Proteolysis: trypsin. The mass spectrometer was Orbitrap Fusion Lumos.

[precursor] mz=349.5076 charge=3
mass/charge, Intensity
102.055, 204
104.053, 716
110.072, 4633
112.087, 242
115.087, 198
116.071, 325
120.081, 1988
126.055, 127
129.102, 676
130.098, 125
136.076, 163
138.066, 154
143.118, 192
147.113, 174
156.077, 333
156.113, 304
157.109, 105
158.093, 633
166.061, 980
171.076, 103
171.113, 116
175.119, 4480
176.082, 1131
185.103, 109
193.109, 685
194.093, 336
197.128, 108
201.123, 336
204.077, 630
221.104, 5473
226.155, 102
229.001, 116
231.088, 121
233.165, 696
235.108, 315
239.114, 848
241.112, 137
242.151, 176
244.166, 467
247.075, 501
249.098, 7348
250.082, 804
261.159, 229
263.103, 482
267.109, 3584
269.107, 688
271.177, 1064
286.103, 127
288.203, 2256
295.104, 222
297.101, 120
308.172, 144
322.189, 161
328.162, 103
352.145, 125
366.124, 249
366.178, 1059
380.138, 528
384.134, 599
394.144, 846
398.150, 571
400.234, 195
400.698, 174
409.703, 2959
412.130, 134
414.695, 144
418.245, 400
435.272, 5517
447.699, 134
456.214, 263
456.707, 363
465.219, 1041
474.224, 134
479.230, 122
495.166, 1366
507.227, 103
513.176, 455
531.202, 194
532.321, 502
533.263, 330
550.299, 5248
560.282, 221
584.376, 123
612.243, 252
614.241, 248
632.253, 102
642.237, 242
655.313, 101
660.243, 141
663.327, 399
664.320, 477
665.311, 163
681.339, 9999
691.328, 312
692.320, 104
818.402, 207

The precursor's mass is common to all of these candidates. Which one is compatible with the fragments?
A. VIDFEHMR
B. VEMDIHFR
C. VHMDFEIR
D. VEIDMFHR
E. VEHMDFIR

E, which is VEHMDFIR.

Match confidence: very strong, 99%
Identified fragments: 681.339 (y5) | 249.098 (internal EH-18) | 435.272 (y3) | 550.299 (y4) | 110.072 (H immonium) | 175.119 (y1) | 267.109 (internal EH) | 409.703 (y6^2) | 288.203 (y2) | 120.081 (F immonium) | 271.177 (y2-17) | 366.178 (b3) | 465.219 (y7-18^2) | 239.114 (internal EH-28) | 394.144 (internal MDF) | 104.053 (M immonium) | 233.165 (internal FI-28) | 269.107 (internal HM) | 158.093 (y1-17) | 384.134 (internal HMD) | 398.150 (internal EHM) | 380.138 (internal EHM-18) | 247.075 (internal MD) | 263.103 (internal DF) | 664.320 (y5-17) | 513.176 (internal EHMD) | 418.245 (y3-17) | 663.327 (y5-18) | 201.123 (a2) | 235.108 (internal DF-28) | 612.243 (b5) | 112.087 (R-17 immonium) | 261.159 (internal FI) | 818.402 (y6) | 102.055 (E immonium) | 531.202 (internal HMDF) | 400.698 (y6-18^2) | 241.112 (internal HM-28) | 474.224 (y7^2) | 157.109 (y1-18) | 507.227 (internal MDFI)